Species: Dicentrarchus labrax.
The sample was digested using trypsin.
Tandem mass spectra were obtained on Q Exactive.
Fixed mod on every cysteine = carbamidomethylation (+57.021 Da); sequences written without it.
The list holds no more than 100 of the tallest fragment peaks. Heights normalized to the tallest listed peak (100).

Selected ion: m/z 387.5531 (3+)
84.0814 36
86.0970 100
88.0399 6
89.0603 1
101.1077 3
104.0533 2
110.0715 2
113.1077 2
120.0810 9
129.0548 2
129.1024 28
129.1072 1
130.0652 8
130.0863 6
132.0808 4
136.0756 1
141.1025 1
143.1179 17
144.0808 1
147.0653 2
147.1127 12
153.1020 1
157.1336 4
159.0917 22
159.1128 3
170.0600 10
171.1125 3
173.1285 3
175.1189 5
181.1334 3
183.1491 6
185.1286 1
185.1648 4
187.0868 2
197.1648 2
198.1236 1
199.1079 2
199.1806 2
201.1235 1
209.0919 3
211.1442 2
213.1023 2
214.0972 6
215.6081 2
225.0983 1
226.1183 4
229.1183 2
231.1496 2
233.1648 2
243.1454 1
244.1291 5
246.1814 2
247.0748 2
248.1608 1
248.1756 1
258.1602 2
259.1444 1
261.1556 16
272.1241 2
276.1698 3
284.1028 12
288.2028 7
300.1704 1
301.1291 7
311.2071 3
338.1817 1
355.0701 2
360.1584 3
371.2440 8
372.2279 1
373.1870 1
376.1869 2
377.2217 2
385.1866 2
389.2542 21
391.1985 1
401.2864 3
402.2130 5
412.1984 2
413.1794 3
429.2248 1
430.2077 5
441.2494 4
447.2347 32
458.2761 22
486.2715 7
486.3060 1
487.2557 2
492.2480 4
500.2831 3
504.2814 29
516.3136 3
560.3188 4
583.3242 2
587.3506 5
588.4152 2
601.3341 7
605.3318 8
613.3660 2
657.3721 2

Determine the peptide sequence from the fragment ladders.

Taking the precursor at m/z 387.5531 with its charge of 3+, we get a neutral mass of 1159.637 Da.

y series, C-terminal end first, starting from the mass of water plus a proton (19.018):
y1 147.1127: +128.0949 = K
y2 261.1556: +114.0429 = N
y3 447.2347: +186.0791 = W
y4 560.3188: +113.0841 = L/I
y5 657.3721: +97.0533 = P
From the last y ion to the intact peptide (MH+): 503.27 = a gap, left open

In the b series, reading runs from the N-terminus and begins at a proton (1.007):
b2 276.1698: +275.1625 = perhaps F + K (order unknown)
b3 389.2542: +113.0844 = L/I
b4 504.2814: +115.0272 = D
b5 601.3341: +97.0527 = P

Partial sequence: [275.1625]LDPLWNK. L = Leu or Ile.

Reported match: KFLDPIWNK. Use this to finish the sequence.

KF accounts for the 275.1625 gap (calc. 275.163).
Peptide mass: 1159.639 Da (calculated).

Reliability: 0.99
Fragment annotation: {"y1": 147.1127, "y2": 261.1556, "y3": 447.2347, "y4": 560.3188, "y5": 657.3721, "b2": 276.1698, "b3": 389.2542, "b4": 504.2814, "b5": 601.3341, "y1-H2O": 129.1024, "y1-NH3": 130.0863, "y2-H2O": 243.1454, "y2-NH3": 244.1291, "y3-H2O": 429.2248, "y3-NH3": 430.2077, "y3-NH3 2+": 215.6081, "b2-H2O": 258.1602, "b2-NH3": 259.1444, "b3-H2O": 371.2440, "b3-NH3": 372.2279, "b4-H2O": 486.2715, "b4-NH3": 487.2557, "b5-H2O": 583.3242, "a1": 101.1077, "a2": 248.1756, "int. PI-CO": 183.1491, "int. LD-CO": 201.1235, "int. PI": 211.1442, "int. LD": 229.1183, "int. IW": 300.1704, "int. WN": 301.1291, "int. FLD": 376.1869, "imm. K-NH3": 84.0814, "imm. L/I": 86.0970, "imm. D": 88.0399, "imm. F": 120.0810, "imm. W": 159.0917}